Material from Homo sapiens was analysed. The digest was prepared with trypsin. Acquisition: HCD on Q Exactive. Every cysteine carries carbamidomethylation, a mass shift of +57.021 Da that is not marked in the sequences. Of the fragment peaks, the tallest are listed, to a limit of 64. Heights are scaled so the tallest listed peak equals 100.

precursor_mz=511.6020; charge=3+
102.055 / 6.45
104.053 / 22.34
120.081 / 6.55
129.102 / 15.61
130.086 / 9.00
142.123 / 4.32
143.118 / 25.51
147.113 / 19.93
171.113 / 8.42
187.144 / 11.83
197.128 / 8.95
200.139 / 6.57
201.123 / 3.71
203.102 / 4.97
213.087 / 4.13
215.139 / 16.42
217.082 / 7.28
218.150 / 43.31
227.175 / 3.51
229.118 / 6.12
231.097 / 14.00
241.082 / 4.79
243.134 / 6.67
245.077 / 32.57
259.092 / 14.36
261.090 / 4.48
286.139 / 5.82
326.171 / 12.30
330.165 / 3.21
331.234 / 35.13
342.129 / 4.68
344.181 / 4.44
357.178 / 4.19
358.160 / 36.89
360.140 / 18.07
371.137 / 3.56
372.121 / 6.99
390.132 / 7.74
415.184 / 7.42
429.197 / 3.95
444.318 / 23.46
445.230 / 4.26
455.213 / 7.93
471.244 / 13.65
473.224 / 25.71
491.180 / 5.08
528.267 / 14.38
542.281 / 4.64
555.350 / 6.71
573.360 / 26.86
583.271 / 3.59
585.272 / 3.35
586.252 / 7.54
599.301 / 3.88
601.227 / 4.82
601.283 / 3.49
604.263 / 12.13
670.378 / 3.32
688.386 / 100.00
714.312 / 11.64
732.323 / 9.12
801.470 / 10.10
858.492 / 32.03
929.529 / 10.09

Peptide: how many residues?
Residue count: 14.

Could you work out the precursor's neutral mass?
By the relation M = (m/z − 1.00728) × 3, M is 1531.784 Da.

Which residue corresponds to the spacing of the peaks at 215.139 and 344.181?
The two peaks differ by 129.042; this matches glutamate (E), residue mass 129.043.

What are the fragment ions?
147.113 y1 +K
218.150 y2 +A
331.234 y3 +I
444.318 y4 +I
573.360 y5 +E
688.386 y6 +D
801.470 y7 +L
858.492 y8 +G
929.529 y9 +A
215.139 b2 +LT
344.181 b3 +E
473.224 b4 +E
604.263 b5 +M
732.323 b7 +AG
129.102 y1-H2O
130.086 y1-NH3
200.139 y2-H2O
201.123 y2-NH3
555.350 y5-H2O
670.378 y6-H2O
197.128 b2-H2O
326.171 b3-H2O
455.213 b4-H2O
586.252 b5-H2O
714.312 b7-H2O
187.144 a2
445.230 a4
143.118 int GL-CO
171.113 int GL
203.102 int TE-CO
213.087 int TE-H2O
217.082 int DE-CO
227.175 int II
229.118 int LD
231.097 int TE
241.082 int EE-H2O
243.134 int EI
245.077 int DE
259.092 int EE
261.090 int EM
286.139 int GLD
342.129 int TEE-H2O
357.178 int AGLD
358.160 int LDE
360.140 int TEE
372.121 int EEM-H2O
390.132 int EEM
415.184 int GLDE
471.244 int LDEI
491.180 int TEEM
102.055 immonium E
104.053 immonium M

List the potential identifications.
LTEEMAGLDEIIAK, firm

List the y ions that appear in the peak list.
y1, y2, y3, y4, y5, y6, y7, y8 and y9.

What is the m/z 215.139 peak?
m/z 215.139 corresponds to b2, i.e. the first 2 residues (LT), charge 1+.

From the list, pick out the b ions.
b2, b3, b4, b5 and b7.

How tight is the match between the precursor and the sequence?
The error is +2.5 ppm, given a calculated m/z of 511.6007.